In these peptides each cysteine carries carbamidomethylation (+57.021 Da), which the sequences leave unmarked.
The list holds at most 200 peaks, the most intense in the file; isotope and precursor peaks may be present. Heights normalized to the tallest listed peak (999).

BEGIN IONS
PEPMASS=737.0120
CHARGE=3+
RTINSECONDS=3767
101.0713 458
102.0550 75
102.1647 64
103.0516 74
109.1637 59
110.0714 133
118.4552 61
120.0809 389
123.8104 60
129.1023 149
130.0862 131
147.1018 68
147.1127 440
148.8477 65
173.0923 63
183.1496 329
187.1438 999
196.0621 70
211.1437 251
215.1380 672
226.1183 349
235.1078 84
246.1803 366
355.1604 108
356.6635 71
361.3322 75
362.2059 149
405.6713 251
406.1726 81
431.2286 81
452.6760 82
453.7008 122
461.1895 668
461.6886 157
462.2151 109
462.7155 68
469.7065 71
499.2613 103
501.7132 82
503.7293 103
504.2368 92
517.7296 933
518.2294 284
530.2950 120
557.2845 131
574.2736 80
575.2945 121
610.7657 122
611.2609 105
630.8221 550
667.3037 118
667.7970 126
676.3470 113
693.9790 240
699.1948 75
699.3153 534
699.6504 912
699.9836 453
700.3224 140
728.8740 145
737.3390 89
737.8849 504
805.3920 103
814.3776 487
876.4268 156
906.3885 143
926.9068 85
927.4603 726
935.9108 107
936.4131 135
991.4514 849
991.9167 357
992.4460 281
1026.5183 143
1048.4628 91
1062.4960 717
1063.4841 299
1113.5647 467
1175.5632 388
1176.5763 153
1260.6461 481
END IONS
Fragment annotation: 101.0713 immonium Q, 102.0550 immonium E, 110.0714 immonium H, 129.1023 y1-H2O, 130.0862 y1-NH3, 147.1127 y1, 183.1496 a2, 211.1437 b2, 246.1803 y2, 355.1604 int PQE, 453.7008 b8^2, 517.7296 b9^2, 518.2294 b9^2+i, 557.2845 y5-H2O, 574.2736 b10^2, 575.2945 y5, 667.3037 b12^2, 676.3470 y6, 699.3153 y19^3, 699.6504 y19^3+i, 699.9836 y19^3+2i, 700.3224 y19^3+3i, 805.3920 y7, 876.4268 y8, 906.3885 b8, 926.9068 y17-H2O^2, 935.9108 y17^2, 936.4131 y17^2+i, 991.4514 y9, 992.4460 y9+i, 1048.4628 y19^2, 1062.4960 y10, 1175.5632 y11, 1176.5763 y11+i
Proposed sequence: LPQEEGDHQIADAETAEEVK (very high)
PTMs: none; Elemental formula: C92H145N25O38; Error: -1.8 ppm; Explained intensity: 48%; Bond coverage: 13 of 19; Protein: Condensin complex subunit 1 (Ncapd2, Q8K2Z4); Protein positions: 496-515
Likely interfering peptide: TLFSVINNSHNTK (2+), giving 215.1380 b2, 362.2059 b3, 499.2613 y4, 814.3776 y7, 927.4603 y8, 1113.5647 b10

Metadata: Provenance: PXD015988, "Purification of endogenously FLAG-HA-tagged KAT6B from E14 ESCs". Organism: Mus musculus. The sample: strain: E14 embryonic stem cells; material: nuclear extract; genotype: endogenous N-terminal FLAG-HA-tagged Kat6b; treatment: FLAG affinity purification, bait KAT6B; extract: anti-FLAG pull-down eluate, in-gel trypsin digest. Digestion protease: trypsin. Instrument and fragmentation method: Orbitrap Fusion Lumos, HCD.